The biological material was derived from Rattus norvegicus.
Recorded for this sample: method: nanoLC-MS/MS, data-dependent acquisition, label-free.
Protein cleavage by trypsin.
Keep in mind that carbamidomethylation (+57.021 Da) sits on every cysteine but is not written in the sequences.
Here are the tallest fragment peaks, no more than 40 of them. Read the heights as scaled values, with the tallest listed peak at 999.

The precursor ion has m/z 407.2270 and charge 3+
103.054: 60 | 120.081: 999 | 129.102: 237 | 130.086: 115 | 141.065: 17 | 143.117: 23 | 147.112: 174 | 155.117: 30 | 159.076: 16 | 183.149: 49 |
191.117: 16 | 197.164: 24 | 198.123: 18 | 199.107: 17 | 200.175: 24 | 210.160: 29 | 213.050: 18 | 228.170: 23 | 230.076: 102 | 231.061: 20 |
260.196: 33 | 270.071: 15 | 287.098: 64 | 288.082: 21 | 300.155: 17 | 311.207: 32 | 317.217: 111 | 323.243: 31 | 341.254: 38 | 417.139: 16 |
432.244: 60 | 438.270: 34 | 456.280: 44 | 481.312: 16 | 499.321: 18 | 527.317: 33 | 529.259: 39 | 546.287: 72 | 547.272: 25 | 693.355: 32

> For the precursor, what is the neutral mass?
Applying (m/z − 1.00728) × 3 yields 1218.659 Da.

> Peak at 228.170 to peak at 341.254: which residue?
Spacing 113.084 -> leucine or isoleucine (L/I), residue mass 113.084.

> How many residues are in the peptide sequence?
Length: 11 residues.

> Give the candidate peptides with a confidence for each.
KVINAFDDGLK
How sure: 99%

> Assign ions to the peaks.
{"120.081": "imm. F", "129.102": "y1-H2O", "147.112": "y1", "130.086": "y1-NH3", "317.217": "y3", "546.287": "y10 2+", "432.244": "y4", "529.259": "y5-H2O", "341.254": "b3", "438.270": "b4-NH3", "260.196": "y2", "323.243": "b3-H2O", "210.160": "b2-H2O", "547.272": "y5", "200.175": "a2", "228.170": "b2", "288.082": "int. DDG", "231.061": "int. DD"}

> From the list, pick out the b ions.
b2 and b3.

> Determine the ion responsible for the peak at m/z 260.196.
The m/z 260.196 peak is y2, meaning the last 2 residues (LK), charge 1+.